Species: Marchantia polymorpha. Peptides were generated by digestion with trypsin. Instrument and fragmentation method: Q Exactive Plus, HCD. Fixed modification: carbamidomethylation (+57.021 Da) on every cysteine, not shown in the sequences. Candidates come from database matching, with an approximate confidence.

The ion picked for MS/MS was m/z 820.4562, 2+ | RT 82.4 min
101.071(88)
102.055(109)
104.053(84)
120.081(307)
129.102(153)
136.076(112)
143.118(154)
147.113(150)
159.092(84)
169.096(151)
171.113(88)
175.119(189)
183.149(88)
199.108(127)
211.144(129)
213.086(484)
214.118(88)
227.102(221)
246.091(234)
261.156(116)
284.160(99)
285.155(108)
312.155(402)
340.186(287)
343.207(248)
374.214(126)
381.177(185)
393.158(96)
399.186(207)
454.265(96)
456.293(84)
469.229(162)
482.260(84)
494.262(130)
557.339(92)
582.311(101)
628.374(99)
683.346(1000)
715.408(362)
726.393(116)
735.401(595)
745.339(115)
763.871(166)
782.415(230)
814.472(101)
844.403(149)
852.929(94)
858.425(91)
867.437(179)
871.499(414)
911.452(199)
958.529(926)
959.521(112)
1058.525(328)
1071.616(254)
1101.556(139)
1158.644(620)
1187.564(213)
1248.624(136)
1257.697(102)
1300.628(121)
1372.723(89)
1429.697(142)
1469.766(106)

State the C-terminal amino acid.
Arginine [R].

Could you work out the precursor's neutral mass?
Taking the proton mass 1.00728 off the m/z and then multiplying by 2 gives 1638.898 Da.

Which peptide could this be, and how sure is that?
GIPDVSISGVSATLPAR
Confidence: 99%
Competing matches: -

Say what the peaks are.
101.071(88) ?
102.055(109) ?
104.053(84) ?
120.081(307) ?
129.102(153) ?
136.076(112) ?
143.118(154) a2
147.113(150) ?
159.092(84) ?
169.096(151) ?
171.113(88) b2
175.119(189) y1
183.149(88) ?
199.108(127) ?
211.144(129) ?
213.086(484) ?
214.118(88) ?
227.102(221) ?
246.091(234) ?
261.156(116) ?
284.160(99) ?
285.155(108) ?
312.155(402) PDV internal
340.186(287) ?
343.207(248) y3
374.214(126) ?
381.177(185) ?
393.158(96) ?
399.186(207) PDVS internal
454.265(96) a5
456.293(84) y4
469.229(162) ?
482.260(84) b5
494.262(130) ?
557.339(92) y5
582.311(101) ?
628.374(99) y6
683.346(1000) ?
715.408(362) y7
726.393(116) y15-H2O++
735.401(595) y15++
745.339(115) ?
763.871(166) ?
782.415(230) ?
814.472(101) y8
844.403(149) ?
852.929(94) ?
858.425(91) ?
867.437(179) ?
871.499(414) y9
911.452(199) ?
958.529(926) y10
959.521(112) ?
1058.525(328) ?
1071.616(254) y11
1101.556(139) ?
1158.644(620) y12
1187.564(213) ?
1248.624(136) ?
1257.697(102) ?
1300.628(121) ?
1372.723(89) ?
1429.697(142) ?
1469.766(106) ?